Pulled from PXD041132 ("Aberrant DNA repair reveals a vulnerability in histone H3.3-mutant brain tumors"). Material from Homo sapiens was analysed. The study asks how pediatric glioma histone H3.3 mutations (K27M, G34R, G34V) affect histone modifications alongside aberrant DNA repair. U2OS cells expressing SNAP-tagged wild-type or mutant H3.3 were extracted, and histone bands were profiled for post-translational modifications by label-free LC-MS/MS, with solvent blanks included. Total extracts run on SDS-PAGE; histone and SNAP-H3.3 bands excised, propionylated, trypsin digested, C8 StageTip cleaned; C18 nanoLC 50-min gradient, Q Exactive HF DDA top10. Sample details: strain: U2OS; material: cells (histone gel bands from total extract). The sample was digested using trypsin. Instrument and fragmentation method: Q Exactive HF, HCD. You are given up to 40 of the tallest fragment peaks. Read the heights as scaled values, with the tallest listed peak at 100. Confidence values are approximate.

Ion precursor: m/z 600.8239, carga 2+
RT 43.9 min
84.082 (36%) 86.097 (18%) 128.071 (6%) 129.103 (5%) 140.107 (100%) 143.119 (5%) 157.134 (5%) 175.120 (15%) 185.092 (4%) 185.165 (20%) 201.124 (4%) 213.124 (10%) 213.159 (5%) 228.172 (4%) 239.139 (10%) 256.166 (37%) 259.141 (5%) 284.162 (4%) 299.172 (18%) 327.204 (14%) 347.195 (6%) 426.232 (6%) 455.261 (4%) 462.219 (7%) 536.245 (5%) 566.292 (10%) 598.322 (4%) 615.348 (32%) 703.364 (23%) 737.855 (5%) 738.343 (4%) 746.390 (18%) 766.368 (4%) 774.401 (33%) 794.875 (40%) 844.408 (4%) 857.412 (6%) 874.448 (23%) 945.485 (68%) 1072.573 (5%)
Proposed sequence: AK(prop)AQMPTIER
ID confidence: fairly confident
Runners-up: none in contention
Modified residues: propionylation on K2; Elemental formula: C51H89N15O16S; Precursor mass error: +0.0 ppm; Intensity explained: 42%; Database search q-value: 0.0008; Neutral mass: 1199.633 Da; Order taken from the database: A1-K2, P6-E9
Matched peaks:
945.485 y8
256.166 b2
615.348 y5
874.448 y7
86.097 L/I immonium
299.172 y5-H2O(2+)
746.390 y6
175.120 y1
327.204 b3
239.139 b2-NH3
598.322 y5-NH3
228.172 a2
455.261 b4